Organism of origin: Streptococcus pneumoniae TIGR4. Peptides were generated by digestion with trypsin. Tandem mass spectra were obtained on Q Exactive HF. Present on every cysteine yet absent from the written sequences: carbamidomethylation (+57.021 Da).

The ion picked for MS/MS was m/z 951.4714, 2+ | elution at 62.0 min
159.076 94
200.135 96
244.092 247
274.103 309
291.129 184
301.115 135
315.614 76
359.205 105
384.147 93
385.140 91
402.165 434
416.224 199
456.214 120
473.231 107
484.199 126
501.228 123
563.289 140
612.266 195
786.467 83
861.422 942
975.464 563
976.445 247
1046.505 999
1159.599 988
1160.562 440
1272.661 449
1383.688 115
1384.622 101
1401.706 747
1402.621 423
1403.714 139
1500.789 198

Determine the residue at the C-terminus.
R (arginine).

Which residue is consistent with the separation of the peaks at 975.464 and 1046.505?
The separation is 71.041, consistent with alanine (A) at residue mass 71.037.

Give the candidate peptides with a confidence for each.
  TGDQVEIIANPNSFGPSR (0.99)

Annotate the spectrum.
359.205 = y3, 416.224 = y4, 563.289 = y5, 861.422 = y8, 975.464 = y9, 1046.505 = y10, 1159.599 = y11, 1272.661 = y12, 1401.706 = y13, 1500.789 = y14, 159.076 = b2, 274.103 = b3, 402.165 = b4, 501.228 = b5, 1383.688 = y13-H2O, 384.147 = b4-H2O, 385.140 = b4-NH3, 484.199 = b5-NH3, 612.266 = b6-H2O, 473.231 = a5, 244.092 = int. DQ, 301.115 = int. GDQ

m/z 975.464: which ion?
m/z 975.464, ion y9, the last 9 residues (NPNSFGPSR), charge 1+.